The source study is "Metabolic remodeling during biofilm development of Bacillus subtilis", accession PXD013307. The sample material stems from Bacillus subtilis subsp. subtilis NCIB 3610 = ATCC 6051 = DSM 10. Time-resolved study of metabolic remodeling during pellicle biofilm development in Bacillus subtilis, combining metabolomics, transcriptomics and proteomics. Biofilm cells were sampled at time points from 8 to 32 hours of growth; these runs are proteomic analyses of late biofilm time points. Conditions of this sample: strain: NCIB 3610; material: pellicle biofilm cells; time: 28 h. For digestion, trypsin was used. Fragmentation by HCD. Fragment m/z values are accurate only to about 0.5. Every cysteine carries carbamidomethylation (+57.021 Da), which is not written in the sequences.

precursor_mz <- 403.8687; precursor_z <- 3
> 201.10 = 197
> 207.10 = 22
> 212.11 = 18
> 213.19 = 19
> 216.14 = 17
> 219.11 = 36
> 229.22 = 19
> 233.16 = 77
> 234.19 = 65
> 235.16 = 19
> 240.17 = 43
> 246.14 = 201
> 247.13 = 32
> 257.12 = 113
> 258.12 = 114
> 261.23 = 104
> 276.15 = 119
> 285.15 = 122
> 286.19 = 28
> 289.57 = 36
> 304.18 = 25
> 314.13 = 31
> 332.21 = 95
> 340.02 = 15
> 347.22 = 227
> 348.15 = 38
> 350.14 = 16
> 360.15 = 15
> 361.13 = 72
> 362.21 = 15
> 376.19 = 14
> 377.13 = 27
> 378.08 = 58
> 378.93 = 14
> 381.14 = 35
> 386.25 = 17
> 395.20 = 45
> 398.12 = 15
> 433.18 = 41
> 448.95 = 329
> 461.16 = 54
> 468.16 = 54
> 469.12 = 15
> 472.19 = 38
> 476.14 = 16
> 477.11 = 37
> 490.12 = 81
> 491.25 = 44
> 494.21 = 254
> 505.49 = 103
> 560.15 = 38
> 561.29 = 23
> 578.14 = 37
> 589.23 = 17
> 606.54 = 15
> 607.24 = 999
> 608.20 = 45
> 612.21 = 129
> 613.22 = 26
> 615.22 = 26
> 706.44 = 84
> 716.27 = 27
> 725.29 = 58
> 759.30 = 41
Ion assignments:
240.17 → b2-H2O
258.12 → b2
377.13 → b3-H2O
381.14 → y3
395.20 → b3
494.21 → b4
716.27 → y6
Peptide call: QEHVTFSFSK (99%)
Mods: none; Precursor error: +1.4 ppm; Explained intensity: 11%; Protein match: Plipastatin synthase subunit D (ppsD, P94459); Residues: 225-234; Neutral mass: 1208.584 Da; Residues whose order the peaks leave open: Q1-E2, T5-S7, F8-K10